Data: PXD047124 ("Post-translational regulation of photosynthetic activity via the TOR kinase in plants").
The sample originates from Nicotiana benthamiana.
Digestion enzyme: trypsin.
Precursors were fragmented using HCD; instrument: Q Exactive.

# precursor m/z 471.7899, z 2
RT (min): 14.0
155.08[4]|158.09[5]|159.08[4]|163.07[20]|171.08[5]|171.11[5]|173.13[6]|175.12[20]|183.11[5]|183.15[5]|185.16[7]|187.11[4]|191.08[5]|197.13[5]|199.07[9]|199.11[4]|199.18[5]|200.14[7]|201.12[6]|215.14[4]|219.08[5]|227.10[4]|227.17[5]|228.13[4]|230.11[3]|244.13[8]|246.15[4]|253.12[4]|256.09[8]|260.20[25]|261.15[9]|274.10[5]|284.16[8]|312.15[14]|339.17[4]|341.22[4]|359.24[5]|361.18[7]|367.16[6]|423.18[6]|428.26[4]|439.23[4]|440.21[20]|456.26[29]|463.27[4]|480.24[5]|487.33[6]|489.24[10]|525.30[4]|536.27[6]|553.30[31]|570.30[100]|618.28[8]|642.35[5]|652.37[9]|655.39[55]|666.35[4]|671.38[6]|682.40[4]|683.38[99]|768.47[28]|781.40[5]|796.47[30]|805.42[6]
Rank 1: RIADNIIK
Confidence: fairly confident
Next best: none
Modified residues: none
Chemical formula: C41H75N13O12
Calculated mass: 941.5658 Da
Mass error: -0.6 ppm
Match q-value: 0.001
Observed mass: 941.565 Da
Order taken from the database: R1-A3
Annotated peaks: 570.30 [b(5)]; 683.38 [b(6)]; 655.39 [a(6)]; 796.47 [b(7)]; 456.26 [b(4)]; 768.47 [a(7)]; 260.20 [y(2)]; 200.14 [internal NI-CO]; 487.33 [y(4)]; 227.17 [internal II]; 199.18 [internal II-CO]; 228.13 [internal NI]; 666.35 [b(6)-NH3]; 463.27 [precursor-NH3(2+)]; 341.22 [b(3)]; 439.23 [b(4)-NH3]